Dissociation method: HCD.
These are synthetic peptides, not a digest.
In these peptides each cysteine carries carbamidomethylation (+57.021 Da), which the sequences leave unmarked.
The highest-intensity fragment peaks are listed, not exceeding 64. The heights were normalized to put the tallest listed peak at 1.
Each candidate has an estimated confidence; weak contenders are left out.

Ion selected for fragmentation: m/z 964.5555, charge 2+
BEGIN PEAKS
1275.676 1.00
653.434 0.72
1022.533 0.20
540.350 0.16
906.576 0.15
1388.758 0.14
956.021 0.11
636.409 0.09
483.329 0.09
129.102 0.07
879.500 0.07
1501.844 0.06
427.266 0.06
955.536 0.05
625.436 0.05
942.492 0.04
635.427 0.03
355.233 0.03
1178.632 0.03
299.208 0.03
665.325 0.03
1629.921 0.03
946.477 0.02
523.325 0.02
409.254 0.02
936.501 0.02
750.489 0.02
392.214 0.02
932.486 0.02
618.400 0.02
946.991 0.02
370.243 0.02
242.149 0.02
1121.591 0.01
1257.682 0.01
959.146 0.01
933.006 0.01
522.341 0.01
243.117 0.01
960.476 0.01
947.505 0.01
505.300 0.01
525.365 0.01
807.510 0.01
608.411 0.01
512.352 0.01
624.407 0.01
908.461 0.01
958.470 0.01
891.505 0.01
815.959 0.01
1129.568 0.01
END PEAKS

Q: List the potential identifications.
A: GLKQLLPGVPFLCISGTK - 99%

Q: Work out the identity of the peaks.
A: y(4) at 392.214 | y(5) at 505.300 | y(6) at 665.325 | y(9) at 1022.533 | y(10) at 1121.591 | y(11) at 1178.632 | y(12) at 1275.676 | y(13) at 1388.758 | y(14) at 1501.844 | y(16)²⁺ at 879.500 | b(3) at 299.208 | b(4) at 427.266 | b(5) at 540.350 | b(6) at 653.434 | b(7) at 750.489 | b(8) at 807.510 | b(9) at 906.576 | b(17)²⁺ at 891.505 | y(1)-H2O at 129.102 | y(8)-NH3 at 908.461 | b(4)-H2O at 409.254 | b(5)-H2O at 522.341 | b(5)-NH3 at 523.325 | b(6)-H2O at 635.427 | b(6)-NH3 at 636.409 | a(5) at 512.352 | a(6) at 625.436 | internal QL at 242.149 | internal QLL at 355.233 | internal LKQ at 370.243 | internal LKQL at 483.329

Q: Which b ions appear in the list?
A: b3, b4, b5, b6, b7, b8, b9 and b17.

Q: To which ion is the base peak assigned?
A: What appears at m/z 1275.676 is y(12), namely the last 12 residues (PGVPFLCISGTK), charge 1+.